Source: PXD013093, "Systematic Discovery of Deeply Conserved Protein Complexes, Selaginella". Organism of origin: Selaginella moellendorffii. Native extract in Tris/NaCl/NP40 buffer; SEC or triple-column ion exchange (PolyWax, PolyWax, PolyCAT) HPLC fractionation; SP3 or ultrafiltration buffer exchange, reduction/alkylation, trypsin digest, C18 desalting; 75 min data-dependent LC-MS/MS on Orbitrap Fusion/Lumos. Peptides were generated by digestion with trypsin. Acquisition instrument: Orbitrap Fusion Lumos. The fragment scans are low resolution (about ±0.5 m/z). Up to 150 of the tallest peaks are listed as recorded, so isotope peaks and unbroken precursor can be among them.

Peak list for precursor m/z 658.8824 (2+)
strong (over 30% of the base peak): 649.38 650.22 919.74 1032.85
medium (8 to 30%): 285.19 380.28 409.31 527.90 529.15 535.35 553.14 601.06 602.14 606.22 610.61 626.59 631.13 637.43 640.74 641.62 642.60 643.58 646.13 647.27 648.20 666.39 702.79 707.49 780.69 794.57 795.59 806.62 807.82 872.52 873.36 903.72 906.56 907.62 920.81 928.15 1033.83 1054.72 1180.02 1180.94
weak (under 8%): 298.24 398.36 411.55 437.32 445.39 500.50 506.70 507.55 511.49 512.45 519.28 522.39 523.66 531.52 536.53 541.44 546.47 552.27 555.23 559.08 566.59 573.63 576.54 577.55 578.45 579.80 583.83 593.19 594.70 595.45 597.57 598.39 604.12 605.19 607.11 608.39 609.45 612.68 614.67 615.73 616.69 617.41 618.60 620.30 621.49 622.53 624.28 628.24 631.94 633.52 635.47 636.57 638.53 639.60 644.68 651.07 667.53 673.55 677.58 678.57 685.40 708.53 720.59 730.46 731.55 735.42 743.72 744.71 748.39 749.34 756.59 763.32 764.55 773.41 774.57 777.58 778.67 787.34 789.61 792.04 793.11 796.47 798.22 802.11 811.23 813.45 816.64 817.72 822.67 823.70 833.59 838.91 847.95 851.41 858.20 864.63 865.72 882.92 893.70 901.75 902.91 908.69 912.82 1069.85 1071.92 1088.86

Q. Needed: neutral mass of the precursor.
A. First m/z − 1.00728, then × 2: 1315.750 Da.

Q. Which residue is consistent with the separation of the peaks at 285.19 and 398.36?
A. The residue mass of leucine or isoleucine (L/I) is 113.08, which matches the gap of 113.17.

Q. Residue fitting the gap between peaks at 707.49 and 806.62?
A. The gap is 99.13, which matches valine (V), residue mass 99.07.

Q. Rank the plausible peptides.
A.
  HFILVTSLGTTK (confidence 99%)

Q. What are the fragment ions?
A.
285.19,b(2)
380.28,b(3)-H2O
398.36,b(3)
511.49,b(4)
610.61,b(5)
650.22,precursor-H2O++
707.49,y(7)
708.53,y(7) isotope
780.69,b(7)-H2O
806.62,y(8)
807.82,y(8) isotope
893.70,b(8)-H2O
919.74,y(9)
920.81,y(9) isotope
1032.85,y(10)
1033.83,y(10) isotope
1069.85,b(10)
1180.02,y(11)
1180.94,y(11) isotope

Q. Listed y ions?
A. y7, y8, y9, y10 and y11.

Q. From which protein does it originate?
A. NAD(P)-binding domain-containing protein (SELMODRAFT_99168, D8RQE1), residues 179 to 190; the same sequence is also encoded elsewhere (other genes: 1).

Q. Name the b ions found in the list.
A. b2, b3, b4, b5 and b10.

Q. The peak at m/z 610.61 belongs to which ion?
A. m/z 610.61 is due to b(5), that is, the first 5 residues (HFILV), charge 1+.